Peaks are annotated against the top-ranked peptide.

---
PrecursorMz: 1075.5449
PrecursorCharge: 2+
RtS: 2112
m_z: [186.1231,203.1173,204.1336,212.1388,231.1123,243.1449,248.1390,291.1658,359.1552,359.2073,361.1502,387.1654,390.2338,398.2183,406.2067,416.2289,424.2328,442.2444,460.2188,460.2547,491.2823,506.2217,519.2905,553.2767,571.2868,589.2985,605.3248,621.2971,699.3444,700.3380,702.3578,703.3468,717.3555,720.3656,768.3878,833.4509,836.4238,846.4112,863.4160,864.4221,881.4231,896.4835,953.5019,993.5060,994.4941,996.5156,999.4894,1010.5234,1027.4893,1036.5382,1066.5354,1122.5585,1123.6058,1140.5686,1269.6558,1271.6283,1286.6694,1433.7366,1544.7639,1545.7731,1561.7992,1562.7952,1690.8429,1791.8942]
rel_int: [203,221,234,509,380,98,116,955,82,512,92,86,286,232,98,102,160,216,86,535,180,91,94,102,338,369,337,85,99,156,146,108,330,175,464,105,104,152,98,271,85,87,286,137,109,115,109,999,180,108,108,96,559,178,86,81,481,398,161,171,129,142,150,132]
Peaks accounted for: y2 = 204.1336; y3 = 291.1658; y4 = 390.2338; y5 = 491.2823; y6 = 605.3248; y7 = 768.3878; y8 = 896.4835; y9 = 953.5019; y10 = 1010.5234; y11 = 1123.6058; y12 = 1286.6694; y13 = 1433.7366; y14 = 1561.7992; y15 = 1690.8429; y16 = 1791.8942; b2 = 231.1123; b3 = 359.2073; b4 = 460.2547; b5 = 589.2985; b6 = 717.3555; b7 = 864.4221; b8 = 1027.4893; b9 = 1140.5686; b13 = 1545.7731; y2-H2O = 186.1231; y10-NH3 = 993.5060; y12-NH3 = 1269.6558; y14-NH3 = 1544.7639; b4-H2O = 442.2444; b5-H2O = 571.2868; b6-H2O = 699.3444; b7-H2O = 846.4112; b9-H2O = 1122.5585; a2 = 203.1173; a7 = 836.4238; a8 = 999.4894; parent-H2O 2+ = 1066.5354; internal-GGK = 243.1449; internal-TEQ = 359.1552; internal-KYN = 406.2067; internal-TEQF = 506.2217; y14 iso1 = 1562.7952
Hits:
- [Delta:H(2)C(2)]-FGKTEQFYLGGKYNTVSGK	probable, 90%
Calculated monoisotopic mass: 2149.0844 Da | Matched intensity: 79% | Cleavages seen: 16 of 18 | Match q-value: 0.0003

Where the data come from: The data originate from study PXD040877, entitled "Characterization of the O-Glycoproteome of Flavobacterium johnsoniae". Sample from Flavobacterium johnsoniae UW101. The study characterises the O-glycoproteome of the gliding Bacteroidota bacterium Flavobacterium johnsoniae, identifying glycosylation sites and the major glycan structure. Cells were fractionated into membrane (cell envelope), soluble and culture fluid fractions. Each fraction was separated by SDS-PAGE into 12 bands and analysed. The proteins underwent trypsin digestion. Note that the instrument was Orbitrap Fusion Lumos.